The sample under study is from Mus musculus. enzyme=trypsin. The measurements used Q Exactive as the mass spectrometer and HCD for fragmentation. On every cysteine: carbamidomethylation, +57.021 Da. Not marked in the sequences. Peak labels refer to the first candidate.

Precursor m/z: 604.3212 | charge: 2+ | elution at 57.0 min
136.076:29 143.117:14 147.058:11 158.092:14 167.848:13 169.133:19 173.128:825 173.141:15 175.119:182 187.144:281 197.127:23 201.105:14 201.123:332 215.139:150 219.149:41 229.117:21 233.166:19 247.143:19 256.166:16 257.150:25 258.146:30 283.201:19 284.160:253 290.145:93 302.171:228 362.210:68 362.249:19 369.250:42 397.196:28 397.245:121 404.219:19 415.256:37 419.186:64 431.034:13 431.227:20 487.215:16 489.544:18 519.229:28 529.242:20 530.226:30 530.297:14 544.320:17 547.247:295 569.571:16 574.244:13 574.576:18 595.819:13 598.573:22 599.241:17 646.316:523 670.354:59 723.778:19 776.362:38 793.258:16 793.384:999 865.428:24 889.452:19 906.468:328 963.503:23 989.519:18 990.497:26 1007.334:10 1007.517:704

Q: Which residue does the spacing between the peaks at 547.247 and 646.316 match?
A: The interval measures 99.069 and matches valine (V), residue mass 99.068.

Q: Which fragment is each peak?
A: 175.119 is y1, 290.145 is y2, 419.186 is y3, 547.247 is y4, 646.316 is y5, 793.384 is y6, 397.196 is y6²⁺, 906.468 is y7, 1007.517 is y8, 201.123 is b2, 302.171 is b3, 415.256 is b4, 158.092 is y1-NH3, 529.242 is y4-H2O, 530.226 is y4-NH3, 776.362 is y6-NH3, 990.497 is y8-NH3, 284.160 is b3-H2O, 397.245 is b4-H2O, 173.128 is a2, 187.144 is int(IT-CO), 197.127 is int(IT-H2O), 215.139 is int(IT), 219.149 is int(FV-CO), 247.143 is int(FV), 362.210 is int(TLF)

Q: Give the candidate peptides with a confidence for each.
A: SITLFVQEDR, probability 99%